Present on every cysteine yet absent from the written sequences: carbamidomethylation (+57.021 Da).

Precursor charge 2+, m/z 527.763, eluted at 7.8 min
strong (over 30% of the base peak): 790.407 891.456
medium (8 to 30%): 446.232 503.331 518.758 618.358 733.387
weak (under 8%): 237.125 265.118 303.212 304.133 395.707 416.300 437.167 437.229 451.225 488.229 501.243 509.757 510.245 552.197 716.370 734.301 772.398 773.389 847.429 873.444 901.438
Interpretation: YTGDDSLKR (confidence 99%)
PTMs: none; Chemical formula: C44H71N13O17; Bond coverage: 7 of 8; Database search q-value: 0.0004; Residues whose order the peaks leave open: K8-R9
Matched peaks: 237.125: a2 | 265.118: b2 | 303.212: y2 | 304.133: b3-H2O | 395.707: y7++ | 416.300: y3 | 437.167: b4 | 437.229: y8-H2O++ | 446.232: y8++ | 503.331: y4 | 518.758: parent-H2O++ | 552.197: b5 | 618.358: y5 | 733.387: y6 | 734.301: b7-H2O | 772.398: y7-H2O | 773.389: y7-NH3 | 790.407: y7 | 873.444: y8-H2O | 891.456: y8

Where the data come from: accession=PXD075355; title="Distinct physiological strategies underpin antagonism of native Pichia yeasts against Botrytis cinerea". The study's record names Pichia kudriavzevii and Pichia kluyveri. Conditions of this sample: material: cells from culture; treatment: mono-culture. The digesting enzyme was trypsin. Mass spectrometer: timsTOF Pro.